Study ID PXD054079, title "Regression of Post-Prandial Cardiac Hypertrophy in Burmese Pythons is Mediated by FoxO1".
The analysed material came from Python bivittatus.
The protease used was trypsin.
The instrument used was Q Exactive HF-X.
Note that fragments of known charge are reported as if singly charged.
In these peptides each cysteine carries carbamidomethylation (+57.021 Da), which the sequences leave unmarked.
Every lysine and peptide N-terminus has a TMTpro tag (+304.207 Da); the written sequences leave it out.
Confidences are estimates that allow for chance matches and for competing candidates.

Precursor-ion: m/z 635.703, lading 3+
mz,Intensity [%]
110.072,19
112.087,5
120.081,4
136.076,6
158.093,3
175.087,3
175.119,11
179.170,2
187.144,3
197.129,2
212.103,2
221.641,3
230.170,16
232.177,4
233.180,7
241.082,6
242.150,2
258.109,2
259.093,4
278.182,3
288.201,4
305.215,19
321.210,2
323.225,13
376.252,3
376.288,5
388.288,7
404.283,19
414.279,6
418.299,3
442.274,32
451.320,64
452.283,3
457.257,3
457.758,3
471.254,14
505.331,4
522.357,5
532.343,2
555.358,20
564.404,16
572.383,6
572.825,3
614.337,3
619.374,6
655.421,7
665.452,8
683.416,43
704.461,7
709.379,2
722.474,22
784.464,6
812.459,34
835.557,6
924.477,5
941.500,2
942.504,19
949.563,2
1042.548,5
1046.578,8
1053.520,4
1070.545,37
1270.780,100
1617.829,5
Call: HLQEEELGTLK (99%)
PTMs: only the fixed ones | Molecular formula: C72[13C]14H143N17[15N]4O26 | Calculated mass: 1904.0864 Da | Explained intensity: 57% | Cleavages seen: 10 of 10 | Protein: E3 ubiquitin-protein ligase TRIM58-like (LOC103063288, A0A9F2R615) | Position in protein: 207-217 | Protein's organism: Python bivittatus | Observed mass: 1904.087 Da | Residues whose order the peaks leave open: none
Fragment matches: immonium H = 110.072, b1^2 = 221.641, internal EE-18 = 241.082, internal LQ = 242.150, internal QE = 258.109, internal EE = 259.093, b2^2 = 278.182, whole tag = 305.215, a1 = 414.279, b1 = 442.274, y1 = 451.320, b5^2 = 471.254, b2 = 555.358, y2 = 564.404, a3 = 655.421, y3 = 665.452, b3 = 683.416, y4-18 = 704.461, y4 = 722.474, a4 = 784.464, b4 = 812.459, y5 = 835.557, b5-17 = 924.477, b5 = 941.500, a6 = 1042.548, b6-17 = 1053.520, b6 = 1070.545